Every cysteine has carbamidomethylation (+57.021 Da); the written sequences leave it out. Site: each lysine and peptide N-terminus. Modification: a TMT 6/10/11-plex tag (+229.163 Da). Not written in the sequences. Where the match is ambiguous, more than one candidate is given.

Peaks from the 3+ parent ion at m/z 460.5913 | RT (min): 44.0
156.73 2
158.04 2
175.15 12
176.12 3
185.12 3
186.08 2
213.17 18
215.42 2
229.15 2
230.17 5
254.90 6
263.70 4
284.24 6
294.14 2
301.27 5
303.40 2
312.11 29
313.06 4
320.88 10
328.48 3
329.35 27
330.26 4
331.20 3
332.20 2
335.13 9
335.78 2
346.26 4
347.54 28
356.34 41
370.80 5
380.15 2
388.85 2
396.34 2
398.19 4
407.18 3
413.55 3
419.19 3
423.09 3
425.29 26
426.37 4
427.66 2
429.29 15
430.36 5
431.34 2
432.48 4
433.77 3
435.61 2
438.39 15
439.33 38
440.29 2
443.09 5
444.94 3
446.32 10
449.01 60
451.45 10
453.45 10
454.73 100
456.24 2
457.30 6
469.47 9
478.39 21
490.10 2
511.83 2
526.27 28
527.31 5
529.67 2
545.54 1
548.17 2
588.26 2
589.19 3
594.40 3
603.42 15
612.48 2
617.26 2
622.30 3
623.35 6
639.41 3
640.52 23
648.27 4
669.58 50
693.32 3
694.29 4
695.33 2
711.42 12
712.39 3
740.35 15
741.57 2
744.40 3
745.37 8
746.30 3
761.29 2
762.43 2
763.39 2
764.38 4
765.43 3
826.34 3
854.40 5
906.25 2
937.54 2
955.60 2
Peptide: VQPDANTIHR
How sure: very high, 99%
Alternatives: nothing close
Modified residues: only the fixed ones | Elemental formula: C56[13C]4H99N18[15N]O18 | Precursor mass error: +0.0 ppm | Matched intensity: 61% | Cleavages seen: 9 of 9 | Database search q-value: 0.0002 | Source protein: DDB1- and CUL4-associated factor 13 (PAPYR_241, A0ABQ8V1Q6) | Observed mass: 1378.752 Da | Residues whose order the peaks leave open: none
Peak identities: 175.15 -> y1; 213.17 -> y3^2+; 301.27 -> a1; 312.11 -> y2; 320.88 -> y5^2+; 329.35 -> b1; 356.34 -> y6^2+; 425.29 -> y3; 426.37 -> y3 isotope; 429.29 -> a2; 439.33 -> b2-H2O; 453.45 -> y8-H2O^2+; 454.73 -> p-H2O^3+; 457.30 -> b2; 469.47 -> b7-H2O^2+; 478.39 -> b7^2+; 526.27 -> y4 or y9^2+; 603.42 -> b9^2+; 640.52 -> y5; 669.58 -> b4; 711.42 -> y6; 712.39 -> y6 isotope; 740.35 -> b5; 826.34 -> y7; 854.40 -> b6; 955.60 -> b7

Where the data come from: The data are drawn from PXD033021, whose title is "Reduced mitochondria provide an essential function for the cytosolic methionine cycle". Origin (species): Paratrimastix pyriformis. The sample: material: cells; tmt channels: differential centrifugation subcellular fractions (LOPIT). The proteins had been digested by trypsin. Instrument: Orbitrap Fusion (fragmentation by CID). Fragment m/z values are accurate only to about 0.5.